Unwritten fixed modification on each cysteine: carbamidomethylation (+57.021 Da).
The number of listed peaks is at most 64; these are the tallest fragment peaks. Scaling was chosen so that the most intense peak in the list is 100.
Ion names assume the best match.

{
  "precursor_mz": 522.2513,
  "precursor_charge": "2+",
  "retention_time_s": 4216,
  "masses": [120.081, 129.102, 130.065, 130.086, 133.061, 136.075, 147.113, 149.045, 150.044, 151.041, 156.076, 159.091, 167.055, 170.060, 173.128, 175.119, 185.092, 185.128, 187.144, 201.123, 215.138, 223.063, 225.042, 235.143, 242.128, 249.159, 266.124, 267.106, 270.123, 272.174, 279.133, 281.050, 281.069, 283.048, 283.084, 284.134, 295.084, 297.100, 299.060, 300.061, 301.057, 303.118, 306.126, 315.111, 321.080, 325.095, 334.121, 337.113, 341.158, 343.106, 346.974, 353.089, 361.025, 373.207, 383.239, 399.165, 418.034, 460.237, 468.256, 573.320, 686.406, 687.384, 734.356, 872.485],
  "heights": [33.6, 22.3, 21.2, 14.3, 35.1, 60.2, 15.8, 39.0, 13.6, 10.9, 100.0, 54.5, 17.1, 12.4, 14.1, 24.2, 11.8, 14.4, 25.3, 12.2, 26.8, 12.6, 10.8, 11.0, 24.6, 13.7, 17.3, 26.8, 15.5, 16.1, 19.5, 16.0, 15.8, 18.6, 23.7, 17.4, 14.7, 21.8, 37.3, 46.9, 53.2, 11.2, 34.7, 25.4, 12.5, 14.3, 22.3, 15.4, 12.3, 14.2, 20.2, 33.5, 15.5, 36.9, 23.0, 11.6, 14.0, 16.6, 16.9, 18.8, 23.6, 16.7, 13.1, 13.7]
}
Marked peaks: [(156.076, "y1 +H"), (284.134, "y2 +Q"), (468.256, "y4 +AI"), (334.121, "b2 +M(ox)W"), (266.124, "y2-H2O"), (267.106, "y2-NH3"), (270.123, "b2-CH4SO"), (399.165, "b3-CH4SO"), (306.126, "a2"), (159.091, "immonium W")]
Best hit: M(ox)WEIAIQH (confident, 98%)
Formula: C47H70N12O13S
Backbone bonds with an ion: 4 of 7
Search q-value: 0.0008
Organism: Homo sapiens
Cleavage: one end was not made by the enzyme

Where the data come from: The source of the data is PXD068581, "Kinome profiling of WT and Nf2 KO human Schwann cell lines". Sample species: Homo sapiens. Kinome profiling of an immortalized human Schwann cell line (02.3 2lambda) comparing a control line with three NF2 knockout clones generated by CRISPR-Cas9, to find kinases altered by NF2 loss in schwannoma models. Kinases were enriched by multiplexed inhibitor beads and measured by LC-MS/MS. Conditions of this sample: strain: hTERT ipn02.3 2lambda Schwann cell line; material: cultured Schwann cells; genotype: NF2 knockout; clone: NF2 knockout clone 3; medium: DMEM with 10% fetal bovine serum; extract: multiplexed kinase inhibitor bead (MIB) enrichment. The digesting enzyme was trypsin. Peptides were fragmented with HCD and the spectra were recorded on Q Exactive HF.